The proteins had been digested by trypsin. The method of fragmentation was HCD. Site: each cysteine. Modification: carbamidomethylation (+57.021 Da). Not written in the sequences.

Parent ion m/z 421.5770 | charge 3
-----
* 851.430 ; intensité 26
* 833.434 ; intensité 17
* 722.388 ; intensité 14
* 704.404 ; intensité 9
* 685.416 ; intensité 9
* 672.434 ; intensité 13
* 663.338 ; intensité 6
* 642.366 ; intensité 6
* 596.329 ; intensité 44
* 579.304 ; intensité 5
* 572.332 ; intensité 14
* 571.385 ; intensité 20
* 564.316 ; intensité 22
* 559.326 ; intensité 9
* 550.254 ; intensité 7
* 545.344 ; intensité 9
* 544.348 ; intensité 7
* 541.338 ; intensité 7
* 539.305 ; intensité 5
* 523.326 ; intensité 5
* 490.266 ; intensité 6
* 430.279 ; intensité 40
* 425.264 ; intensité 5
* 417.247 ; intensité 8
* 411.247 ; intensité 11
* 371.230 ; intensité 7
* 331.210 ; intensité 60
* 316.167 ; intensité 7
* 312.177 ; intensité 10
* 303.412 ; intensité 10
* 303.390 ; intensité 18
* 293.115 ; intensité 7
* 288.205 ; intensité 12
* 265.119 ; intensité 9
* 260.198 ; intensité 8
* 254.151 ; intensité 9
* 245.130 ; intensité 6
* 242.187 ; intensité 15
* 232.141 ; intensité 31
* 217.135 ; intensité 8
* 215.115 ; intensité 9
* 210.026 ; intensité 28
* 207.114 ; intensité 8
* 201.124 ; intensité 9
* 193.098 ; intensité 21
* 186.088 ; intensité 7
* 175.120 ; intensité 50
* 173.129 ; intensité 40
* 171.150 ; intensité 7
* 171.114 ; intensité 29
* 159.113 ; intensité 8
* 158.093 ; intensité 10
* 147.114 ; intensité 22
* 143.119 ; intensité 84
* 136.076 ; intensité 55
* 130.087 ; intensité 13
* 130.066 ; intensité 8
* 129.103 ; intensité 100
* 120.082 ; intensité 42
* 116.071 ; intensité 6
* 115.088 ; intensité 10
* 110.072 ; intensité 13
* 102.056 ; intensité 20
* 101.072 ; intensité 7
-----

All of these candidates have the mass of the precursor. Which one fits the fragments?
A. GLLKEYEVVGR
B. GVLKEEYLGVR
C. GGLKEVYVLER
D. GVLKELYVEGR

(A)
Matched b and y fragment ions: 11 for A, 2 for B, 2 for C and 2 for D.

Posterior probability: 99%
Marked peaks:
175.120,y1 +R
232.141,y2 +G
331.210,y3 +V
430.279,y4 +V
559.326,y5 +E
722.388,y6 +Y
851.430,y7 +E
490.266,y8 2+ +K
171.114,b2 +GL
541.338,b5 +LKE
704.404,b6 +Y
158.093,y1-NH3
215.115,y2-NH3
523.326,b5-H2O
143.119,a2
242.187,LK internal
265.119,EY-CO internal
293.115,EY internal
371.230,LKE internal
550.254,KEYE internal
102.056,imm. E
136.076,imm. Y